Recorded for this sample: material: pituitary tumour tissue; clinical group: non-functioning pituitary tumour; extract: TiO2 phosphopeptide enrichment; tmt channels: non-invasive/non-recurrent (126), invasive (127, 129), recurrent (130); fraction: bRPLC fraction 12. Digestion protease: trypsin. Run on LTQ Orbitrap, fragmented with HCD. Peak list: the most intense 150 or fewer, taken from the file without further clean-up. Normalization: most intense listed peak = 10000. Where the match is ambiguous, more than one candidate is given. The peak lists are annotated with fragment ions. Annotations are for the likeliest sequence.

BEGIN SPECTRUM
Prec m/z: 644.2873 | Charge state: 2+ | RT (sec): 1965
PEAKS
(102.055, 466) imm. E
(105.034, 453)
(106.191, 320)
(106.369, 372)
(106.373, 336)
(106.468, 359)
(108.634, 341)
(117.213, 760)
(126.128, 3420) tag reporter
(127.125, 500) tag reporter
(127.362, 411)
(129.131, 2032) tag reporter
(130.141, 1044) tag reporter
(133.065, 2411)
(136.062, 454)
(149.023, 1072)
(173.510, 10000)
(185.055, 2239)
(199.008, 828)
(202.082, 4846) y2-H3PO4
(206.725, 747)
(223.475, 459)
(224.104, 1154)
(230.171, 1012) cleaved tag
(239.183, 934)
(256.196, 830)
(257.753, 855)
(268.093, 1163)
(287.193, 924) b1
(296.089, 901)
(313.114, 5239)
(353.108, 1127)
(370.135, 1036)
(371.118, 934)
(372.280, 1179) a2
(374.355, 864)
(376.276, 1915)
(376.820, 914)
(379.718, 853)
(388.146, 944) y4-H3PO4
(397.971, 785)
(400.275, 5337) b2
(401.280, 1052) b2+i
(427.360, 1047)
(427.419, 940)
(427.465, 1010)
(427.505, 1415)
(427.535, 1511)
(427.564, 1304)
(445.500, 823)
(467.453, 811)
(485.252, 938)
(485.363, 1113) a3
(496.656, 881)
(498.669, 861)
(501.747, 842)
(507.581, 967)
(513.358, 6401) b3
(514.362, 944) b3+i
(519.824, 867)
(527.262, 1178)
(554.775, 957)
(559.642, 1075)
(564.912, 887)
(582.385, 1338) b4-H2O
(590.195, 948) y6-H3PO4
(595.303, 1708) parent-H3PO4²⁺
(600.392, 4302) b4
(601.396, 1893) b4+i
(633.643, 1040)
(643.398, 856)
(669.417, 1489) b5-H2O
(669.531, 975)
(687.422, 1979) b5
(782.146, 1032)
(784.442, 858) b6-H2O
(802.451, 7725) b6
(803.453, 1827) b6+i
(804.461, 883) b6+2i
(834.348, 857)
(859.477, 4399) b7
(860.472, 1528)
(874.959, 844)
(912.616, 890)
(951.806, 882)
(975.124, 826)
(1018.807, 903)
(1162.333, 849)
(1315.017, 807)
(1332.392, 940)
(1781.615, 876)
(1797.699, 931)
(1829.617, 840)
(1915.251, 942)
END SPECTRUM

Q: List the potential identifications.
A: (tmt)-GIISSDGES(ph)N (confident)

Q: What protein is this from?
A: HIRA-interacting protein 3 (HIRIP3, Q9BW71), residues 547 to 556.

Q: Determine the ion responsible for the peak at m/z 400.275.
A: m/z 400.275 is assigned as b2, that is, the first 2 residues (GI), charge 1+.

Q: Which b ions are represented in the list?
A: b1, b2, b3, b4, b5, b6 and b7.

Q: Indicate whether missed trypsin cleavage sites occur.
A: No, none.